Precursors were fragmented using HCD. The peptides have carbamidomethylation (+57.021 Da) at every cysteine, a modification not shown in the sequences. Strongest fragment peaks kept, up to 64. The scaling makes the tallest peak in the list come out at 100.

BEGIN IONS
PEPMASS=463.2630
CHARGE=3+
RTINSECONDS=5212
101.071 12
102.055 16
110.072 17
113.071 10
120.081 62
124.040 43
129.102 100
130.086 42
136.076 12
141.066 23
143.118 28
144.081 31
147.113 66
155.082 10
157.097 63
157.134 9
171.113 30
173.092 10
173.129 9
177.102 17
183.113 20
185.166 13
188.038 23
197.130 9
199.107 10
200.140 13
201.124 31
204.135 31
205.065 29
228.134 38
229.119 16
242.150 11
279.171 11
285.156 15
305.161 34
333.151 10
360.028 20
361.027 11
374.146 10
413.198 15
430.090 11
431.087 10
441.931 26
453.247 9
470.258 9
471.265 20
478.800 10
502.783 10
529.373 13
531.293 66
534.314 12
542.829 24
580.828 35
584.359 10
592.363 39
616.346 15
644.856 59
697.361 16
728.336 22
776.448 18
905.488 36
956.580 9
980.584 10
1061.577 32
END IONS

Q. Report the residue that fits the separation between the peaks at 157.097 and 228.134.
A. With a residue mass of 71.037, alanine (A) matches the gap of 71.037.

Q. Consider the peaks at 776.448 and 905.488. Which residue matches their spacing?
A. That is a gap of 129.040, so it matches glutamate (E) (residue mass 129.043).

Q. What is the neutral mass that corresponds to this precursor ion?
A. 1386.767 Da, obtained as 3 × (m/z − 1.00728).

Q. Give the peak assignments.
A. 101.071 (imm(Q)); 102.055 (imm(E)); 129.102 (a2); 130.086 (y1-17); 143.118 (internal AV-28); 147.113 (y1); 157.097 (b2); 171.113 (internal AV); 200.140 (a3); 201.124 (internal VE-28); 228.134 (b3); 229.119 (internal VE); 242.150 (internal QL); 285.156 (internal GAVG); 453.247 (y7^2); 502.783 (y8^2); 531.293 (y9^2); 580.828 (y10^2); 616.346 (y11^2); 644.856 (y12^2); 776.448 (y6); 905.488 (y7); 1061.577 (y9)

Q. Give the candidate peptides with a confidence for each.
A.
1. VGAVGVETMRQLK, probability 99%

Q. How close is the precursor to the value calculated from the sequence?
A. Calculated m/z 463.2624 implies an error of +1.3 ppm.

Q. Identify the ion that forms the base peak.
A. The peak at m/z 129.102 is the ion a2, which here means the first 2 residues (VG), charge 1+, minus CO.